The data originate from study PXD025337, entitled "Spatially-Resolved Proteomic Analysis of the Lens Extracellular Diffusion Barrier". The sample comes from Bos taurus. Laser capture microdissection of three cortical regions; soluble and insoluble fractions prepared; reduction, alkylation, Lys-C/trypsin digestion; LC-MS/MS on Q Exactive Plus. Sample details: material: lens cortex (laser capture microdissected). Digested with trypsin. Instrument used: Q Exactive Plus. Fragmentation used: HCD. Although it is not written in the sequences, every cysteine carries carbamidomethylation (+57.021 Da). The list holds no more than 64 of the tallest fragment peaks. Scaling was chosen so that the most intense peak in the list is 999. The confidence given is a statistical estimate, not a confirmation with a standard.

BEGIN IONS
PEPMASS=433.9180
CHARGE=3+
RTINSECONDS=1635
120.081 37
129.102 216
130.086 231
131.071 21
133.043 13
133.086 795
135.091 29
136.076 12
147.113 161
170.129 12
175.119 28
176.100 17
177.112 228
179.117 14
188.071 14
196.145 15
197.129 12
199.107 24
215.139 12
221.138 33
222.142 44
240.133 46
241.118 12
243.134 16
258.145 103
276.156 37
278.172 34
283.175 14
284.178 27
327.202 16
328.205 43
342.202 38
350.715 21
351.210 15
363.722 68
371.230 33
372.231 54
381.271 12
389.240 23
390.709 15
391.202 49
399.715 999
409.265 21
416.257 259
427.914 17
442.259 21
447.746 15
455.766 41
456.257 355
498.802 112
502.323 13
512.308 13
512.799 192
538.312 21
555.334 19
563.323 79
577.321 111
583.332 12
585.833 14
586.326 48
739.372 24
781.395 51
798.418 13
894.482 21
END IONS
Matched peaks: y1+ = 147.11, y2+ = 276.16, y3+ = 389.24, y4+ = 502.32, b4+ = 555.33, b4++ = 278.17, b5++ = 342.20, b6+ = 798.42, b6++ = 399.72, b7++ = 456.26, b8++ = 512.80, b9++ = 577.32, y1-H2O+ = 129.10, y1-NH3+ = 130.09, y2-H2O+ = 258.15, y3-H2O+ = 371.23, y9-H2O++ = 563.32, b3-NH3+ = 409.27, b4-NH3+ = 538.31, b6-NH3+ = 781.40, b6-H2O++ = 390.71, b6-NH3++ = 391.20, b7-NH3+ = 894.48, b7-NH3++ = 447.75, precursor-H2O+++ = 427.91, internal IE-CO = 215.14, internal IE = 243.13
Candidates:
1) RRIEQDLLEK, secure
Calculated monoisotopic mass: 1298.7306 Da; Precursor error: +1.2 ppm; Explained intensity: 57%; Bond coverage: 6 of 9; Organism: Bos taurus; Neutral mass: 1298.732 Da